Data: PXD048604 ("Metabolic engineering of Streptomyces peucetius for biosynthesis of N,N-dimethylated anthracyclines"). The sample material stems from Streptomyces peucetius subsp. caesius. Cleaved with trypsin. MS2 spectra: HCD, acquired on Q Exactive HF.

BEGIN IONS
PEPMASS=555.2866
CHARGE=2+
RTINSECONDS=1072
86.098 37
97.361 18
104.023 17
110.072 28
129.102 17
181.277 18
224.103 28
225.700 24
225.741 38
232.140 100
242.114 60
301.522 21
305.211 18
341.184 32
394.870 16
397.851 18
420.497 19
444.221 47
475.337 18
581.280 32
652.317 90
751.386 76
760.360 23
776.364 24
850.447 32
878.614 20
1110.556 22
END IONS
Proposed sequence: GTTVVAHPDGR, good, 90%
PTMs: none; Precursor error: -3.5 ppm; Share of listed intensity explained: 56%; Bond coverage: 6 of 10; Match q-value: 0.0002; Organism: Streptomyces peucetius; Measured neutral mass: 1108.559 Da; Residues whose order the peaks leave open: G1-T3, P8-D9, G10-R11
Fragment matches:
110.072,imm H
232.140,y2
242.114,b3-H2O
341.184,b4-H2O
444.221,y4
581.280,y5
652.317,y6
751.386,y7
850.447,y8